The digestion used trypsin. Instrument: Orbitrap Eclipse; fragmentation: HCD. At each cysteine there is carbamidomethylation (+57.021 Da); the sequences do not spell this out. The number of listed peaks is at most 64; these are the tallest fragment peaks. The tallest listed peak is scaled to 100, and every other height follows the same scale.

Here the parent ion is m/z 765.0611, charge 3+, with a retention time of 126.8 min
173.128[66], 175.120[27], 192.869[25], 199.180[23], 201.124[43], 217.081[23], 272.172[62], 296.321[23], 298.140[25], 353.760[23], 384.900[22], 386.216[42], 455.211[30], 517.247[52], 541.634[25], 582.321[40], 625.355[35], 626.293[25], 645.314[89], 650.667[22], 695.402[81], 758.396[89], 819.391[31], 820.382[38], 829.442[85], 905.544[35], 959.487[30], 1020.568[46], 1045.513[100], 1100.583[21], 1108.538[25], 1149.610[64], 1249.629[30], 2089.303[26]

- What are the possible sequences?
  {"IPGSINIPLDEVSEALQMNPR": "99%"}

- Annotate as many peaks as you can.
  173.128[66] internal SI-CO, 175.120[27] y1, 192.869[25] ?, 199.180[23] ?, 201.124[43] internal SI, 217.081[23] internal SE, 272.172[62] y2, 296.321[23] ?, 298.140[25] ?, 353.760[23] ?, 384.900[22] ?, 386.216[42] y3, 455.211[30] internal PLDE, 517.247[52] y4, 541.634[25] ?, 582.321[40] b6, 625.355[35] ?, 626.293[25] ?, 645.314[89] y5, 650.667[22] ?, 695.402[81] b7, 758.396[89] y6, 819.391[31] ?, 820.382[38] ?, 829.442[85] y7, 905.544[35] b9, 959.487[30] ?, 1020.568[46] b10, 1045.513[100] y9, 1100.583[21] ?, 1108.538[25] ?, 1149.610[64] b11, 1249.629[30] ?, 2089.303[26] ?

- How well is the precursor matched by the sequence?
  The error is -7.4 ppm relative to the theoretical m/z of 765.0667.

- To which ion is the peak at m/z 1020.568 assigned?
  The identity of the m/z 1020.568 peak is b10: the first 10 residues (IPGSINIPLD), charge 1+.

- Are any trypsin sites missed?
  No, none.